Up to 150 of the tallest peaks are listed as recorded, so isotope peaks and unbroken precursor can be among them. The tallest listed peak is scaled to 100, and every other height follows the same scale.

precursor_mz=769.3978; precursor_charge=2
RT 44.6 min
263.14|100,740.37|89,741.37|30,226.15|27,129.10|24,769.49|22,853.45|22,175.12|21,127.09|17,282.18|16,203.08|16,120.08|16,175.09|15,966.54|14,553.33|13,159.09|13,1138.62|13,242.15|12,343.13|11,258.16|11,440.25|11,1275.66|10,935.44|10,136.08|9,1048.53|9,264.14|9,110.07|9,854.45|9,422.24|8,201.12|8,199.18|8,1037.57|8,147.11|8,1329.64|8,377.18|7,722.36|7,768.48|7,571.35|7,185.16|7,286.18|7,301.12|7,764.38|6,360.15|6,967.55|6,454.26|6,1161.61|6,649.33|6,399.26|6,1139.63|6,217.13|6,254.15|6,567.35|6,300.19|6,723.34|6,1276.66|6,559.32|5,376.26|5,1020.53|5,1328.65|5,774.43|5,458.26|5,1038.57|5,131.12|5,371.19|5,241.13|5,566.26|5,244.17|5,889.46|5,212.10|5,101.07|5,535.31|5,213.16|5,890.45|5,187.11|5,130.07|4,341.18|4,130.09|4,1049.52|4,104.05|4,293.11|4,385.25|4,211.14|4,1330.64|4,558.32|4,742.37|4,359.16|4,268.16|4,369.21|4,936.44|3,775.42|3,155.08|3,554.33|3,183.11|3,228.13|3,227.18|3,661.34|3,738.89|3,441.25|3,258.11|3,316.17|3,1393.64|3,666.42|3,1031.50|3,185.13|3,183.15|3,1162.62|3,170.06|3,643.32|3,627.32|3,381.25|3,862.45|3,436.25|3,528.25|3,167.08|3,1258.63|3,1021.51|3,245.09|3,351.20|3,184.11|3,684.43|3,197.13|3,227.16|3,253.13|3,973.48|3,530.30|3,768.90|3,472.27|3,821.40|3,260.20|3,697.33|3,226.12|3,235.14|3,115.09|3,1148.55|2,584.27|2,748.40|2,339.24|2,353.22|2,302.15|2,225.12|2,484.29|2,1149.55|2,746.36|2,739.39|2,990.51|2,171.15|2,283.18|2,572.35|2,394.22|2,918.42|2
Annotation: y2 +PF = 263.14, y3 +N = 377.18, b4 = 528.25, b5 +V = 627.32, b6 +H = 764.38, b7 +G = 821.40, b8 +N = 935.44, b9 +I = 1048.53, b10 +I = 1161.61, b11 +N = 1275.66, y3-NH3 = 360.15, b8-NH3 = 918.42, b9-NH3 = 1031.50, b11-NH3 = 1258.63, a2 = 258.16, a9 = 1020.53, Imm-Q = 101.07, Imm-H = 110.07, Imm-F = 120.08, Imm-W = 159.09, y2 iso1 = 264.14, b8 iso1 = 936.44, b10 iso1 = 1162.62, b11 iso1 = 1276.66
Matches:
  WVQNVHGNIINPF [0.99]
Bonds covered: 8 of 12; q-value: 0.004; Protein: Cystathionine gamma-lyase (PCOR1329_LOCUS82712, A0ABN9YAU9); Protein positions: 261-273; Order not fixed by the main ion series: W1-N4, P12-F13

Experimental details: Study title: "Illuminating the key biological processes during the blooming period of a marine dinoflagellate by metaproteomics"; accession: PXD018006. The sample originates from Prorocentrum donghaiense. Conditions of this sample: material: cells (field phytoplankton); setting: coastal sea, dinoflagellate bloom area; extract: tryptic peptides, high-pH reversed-phase fraction. The protein sample was treated with trypsin for digestion. Fragmentation was carried out by HCD, with Q Exactive HF as the instrument.